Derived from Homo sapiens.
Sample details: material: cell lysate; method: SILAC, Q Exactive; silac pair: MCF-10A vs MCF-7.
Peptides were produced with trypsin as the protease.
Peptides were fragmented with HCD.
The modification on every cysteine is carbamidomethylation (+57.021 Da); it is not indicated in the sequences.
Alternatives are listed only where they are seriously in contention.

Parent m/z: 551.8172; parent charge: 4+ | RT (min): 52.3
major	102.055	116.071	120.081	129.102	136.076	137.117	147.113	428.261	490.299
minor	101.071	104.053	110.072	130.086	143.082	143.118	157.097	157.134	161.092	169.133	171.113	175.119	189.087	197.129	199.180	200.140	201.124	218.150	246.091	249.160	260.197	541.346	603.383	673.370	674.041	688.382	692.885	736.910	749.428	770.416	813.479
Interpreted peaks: 129.10 y_1-H2O, 136.08 Y immonium, 490.30 y_5, 147.11 y_1, 102.06 E immonium, 130.09 y_1-NH3, 157.13 a_2, 201.12 y_2-NH3, 603.38 y_6, 101.07 Q immonium, 200.14 y_2-H2O, 218.15 y_2
Putative IDs:
- LAKYNQLLRIEEELGSKAK picked at isotope +1	45%
- LAKYN[+0.9840]QLLRIEEELGSKAK	5%
- LAKYNQ[+0.9840]LLRIEEELGSKAK	5%